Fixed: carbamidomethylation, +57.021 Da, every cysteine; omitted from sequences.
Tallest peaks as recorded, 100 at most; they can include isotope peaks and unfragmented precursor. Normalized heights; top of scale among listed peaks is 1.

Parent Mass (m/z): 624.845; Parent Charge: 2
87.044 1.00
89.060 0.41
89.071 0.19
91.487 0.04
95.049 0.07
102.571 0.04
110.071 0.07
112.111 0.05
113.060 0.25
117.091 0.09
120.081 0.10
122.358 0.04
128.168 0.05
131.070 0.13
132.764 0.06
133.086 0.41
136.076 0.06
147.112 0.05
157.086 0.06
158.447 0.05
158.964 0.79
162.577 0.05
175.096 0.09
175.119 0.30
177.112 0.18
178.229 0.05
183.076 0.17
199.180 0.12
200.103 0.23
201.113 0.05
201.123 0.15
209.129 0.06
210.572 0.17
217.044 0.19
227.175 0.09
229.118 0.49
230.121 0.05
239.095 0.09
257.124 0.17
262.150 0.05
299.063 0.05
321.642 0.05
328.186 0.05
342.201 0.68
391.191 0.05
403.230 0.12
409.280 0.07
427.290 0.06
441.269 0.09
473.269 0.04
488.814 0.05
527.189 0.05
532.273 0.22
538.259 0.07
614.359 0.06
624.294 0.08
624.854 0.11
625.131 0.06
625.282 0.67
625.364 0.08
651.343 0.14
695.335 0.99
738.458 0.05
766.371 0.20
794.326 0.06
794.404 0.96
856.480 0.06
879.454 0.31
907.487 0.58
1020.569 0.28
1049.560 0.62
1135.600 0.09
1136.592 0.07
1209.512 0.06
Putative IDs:
1) IDLLVYELDR 0.99
Modified residues: none
Elemental formula: C57H93N13O18
Matched intensity: 38%
From protein: Putative Amino acid transporter, APC family (NCAV_1655, A0A2K5AT36)
Residues the ladder does not order: L8-D9
Fragment annotation: immonium Y 136.076, y1 175.119, a2 201.123, b2 229.118, b2 iso1 230.121, b3 342.201, y3 403.230, int(DLLV) 441.269, y4 532.273, prec++ 624.854, prec++ iso1 625.364, y5 695.335, y6 794.404, y7 907.487, y8 1020.569, y9 1135.600, y9 iso1 1136.592

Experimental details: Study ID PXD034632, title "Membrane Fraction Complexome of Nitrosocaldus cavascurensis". This sample is of Candidatus Nitrosocaldus cavascurensis origin. Experimental condition: material: cell membrane fraction; medium: freshwater medium with 1 mM ammonium chloride and 1 mM pyruvate; setting: bioreactor batch culture at 68 °C, pH 7.0; extract: n-dodecyl-beta-D-maltoside solubilized membrane proteins, blue-native PAGE gel bands. The protease used was trypsin. For these measurements the instrument was Q Exactive HF. Charge deconvolution was applied to those fragments whose charge was readable.